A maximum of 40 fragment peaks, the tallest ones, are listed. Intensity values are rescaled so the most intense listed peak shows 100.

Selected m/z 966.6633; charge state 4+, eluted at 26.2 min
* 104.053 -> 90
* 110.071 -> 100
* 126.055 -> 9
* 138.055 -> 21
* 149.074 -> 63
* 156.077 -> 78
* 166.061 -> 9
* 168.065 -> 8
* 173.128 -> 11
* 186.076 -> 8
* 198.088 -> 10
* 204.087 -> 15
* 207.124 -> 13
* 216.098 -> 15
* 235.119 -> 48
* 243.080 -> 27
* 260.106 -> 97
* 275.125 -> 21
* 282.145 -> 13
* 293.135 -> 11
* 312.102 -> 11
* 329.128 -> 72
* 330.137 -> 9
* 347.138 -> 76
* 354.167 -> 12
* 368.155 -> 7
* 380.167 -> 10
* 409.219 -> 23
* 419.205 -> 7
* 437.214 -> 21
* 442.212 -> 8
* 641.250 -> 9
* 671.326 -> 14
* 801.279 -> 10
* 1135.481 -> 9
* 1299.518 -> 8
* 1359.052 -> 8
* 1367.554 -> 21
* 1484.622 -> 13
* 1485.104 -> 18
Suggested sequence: MQSLPTTHPHPHSSSRPQSHTSNQC[Carbamidomethyl]NQC[Carbamidomethyl]TC[Carbamidomethyl]SHH
How sure: 90%
Other candidates: none close
Mods: carbamidomethylation on C25, carbamidomethylation on C28 and carbamidomethylation on C30 | Theoretical neutral mass: 3862.6278 Da | Matched intensity: 75% | Bonds covered: 10 of 32 | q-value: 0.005 | Species: Mus musculus | Observed mass: 3862.624 Da | Specificity: one end was not made by the enzyme | Order not shown by the fragments: M1-Q2, P5-H8, P9-H10, P11-Q27, T29-C30
Annotated peaks:
m/z 104.05: immonium M
m/z 110.07: immonium H
m/z 156.08: y1
m/z 198.09: internal-QS-H2O
m/z 207.12: internal-HP-CO
m/z 216.10: internal-QS
m/z 235.12: internal-HP
m/z 243.08: b2-NH3
m/z 260.11: b2
m/z 275.13: y2-H2O
m/z 293.14: y2
m/z 329.13: b3-H2O
m/z 347.14: b3
m/z 380.17: y3
m/z 437.21: internal-PTTH
m/z 442.21: b4-H2O
m/z 641.25: y5
m/z 671.33: internal-PTTHPH
m/z 801.28: y6
m/z 1135.48: y29^3
m/z 1359.05: y23-NH3^2
m/z 1367.55: y23^2
m/z 1484.62: y25^2

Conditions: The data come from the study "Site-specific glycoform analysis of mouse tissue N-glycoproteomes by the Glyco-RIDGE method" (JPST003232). The sample was obtained from Mus musculus. Tissue proteins digested, glycopeptides enriched and desialylated (sialidase), optionally fractionated on ODS; analysed on monolithic column nanoLC with LTQ Orbitrap Velos, data-dependent HCD. Sample conditions: material: testis. Peptides were generated by digestion with trypsin. MS instrument: LTQ Orbitrap Velos.